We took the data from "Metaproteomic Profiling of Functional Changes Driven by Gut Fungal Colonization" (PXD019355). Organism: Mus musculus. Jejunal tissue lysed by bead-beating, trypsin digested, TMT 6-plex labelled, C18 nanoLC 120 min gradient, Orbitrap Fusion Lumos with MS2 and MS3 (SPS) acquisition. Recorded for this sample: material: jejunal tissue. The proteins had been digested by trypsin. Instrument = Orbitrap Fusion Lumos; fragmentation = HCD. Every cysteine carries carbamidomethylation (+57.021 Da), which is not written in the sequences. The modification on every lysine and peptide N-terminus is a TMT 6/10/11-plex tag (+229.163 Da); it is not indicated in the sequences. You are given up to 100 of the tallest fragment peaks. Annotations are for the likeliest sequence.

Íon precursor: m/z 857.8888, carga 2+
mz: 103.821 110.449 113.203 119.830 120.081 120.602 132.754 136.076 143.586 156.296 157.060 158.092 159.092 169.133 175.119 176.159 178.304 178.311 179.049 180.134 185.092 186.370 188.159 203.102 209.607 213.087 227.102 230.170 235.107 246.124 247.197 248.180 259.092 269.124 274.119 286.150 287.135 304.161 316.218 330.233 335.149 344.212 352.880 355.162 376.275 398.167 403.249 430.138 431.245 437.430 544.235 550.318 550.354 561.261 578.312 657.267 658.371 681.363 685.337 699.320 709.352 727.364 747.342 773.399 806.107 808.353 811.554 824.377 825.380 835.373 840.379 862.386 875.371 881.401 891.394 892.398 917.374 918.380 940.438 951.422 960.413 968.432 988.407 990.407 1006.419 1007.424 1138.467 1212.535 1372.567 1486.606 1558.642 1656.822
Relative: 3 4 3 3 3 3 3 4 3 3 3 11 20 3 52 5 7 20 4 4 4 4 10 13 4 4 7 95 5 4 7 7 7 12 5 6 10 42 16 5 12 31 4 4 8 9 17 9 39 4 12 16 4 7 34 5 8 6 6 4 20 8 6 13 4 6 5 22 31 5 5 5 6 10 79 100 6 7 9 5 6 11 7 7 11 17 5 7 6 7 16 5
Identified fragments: 175.119 [y1 +R], 304.161 [y2 +E], 561.261 [y5 +GAE], 747.342 [y6 +W], 891.394 [y8 +GS], 1006.419 [y9 +N[+0.9840]], 344.212 [b1 +N], 431.245 [b2 +S], 578.312 [b3 +F], 709.352 [b4 +M], 824.377 [b5 +N[+0.9840]], 881.401 [b6 +G], 968.432 [b7 +S], 158.092 [y1-NH3], 286.150 [y2-H2O], 287.135 [y2-NH3], 544.235 [y5-NH3], 988.407 [y9-H2O], 316.218 [a1], 403.249 [a2], 550.318 [a3], 940.438 [a7], 235.107 [int. SF], 246.124 [int. SW-CO], 259.092 [int. EE], 274.119 [int. SW], 120.081 [imm F], 159.092 [imm W], 230.170 [whole tag]
Call: NSFMN[+0.9840]GSWGAEER, 99%
Chemical formula: C70[13C]4H108N19[15N]O25S | Monoisotopic mass: 1713.7620 Da | Share of listed intensity explained: 54% | Backbone bonds with an ion: 10 of 12 | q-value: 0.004 | Protein's organism: Mus musculus | Residues the ladder does not order: G9-E11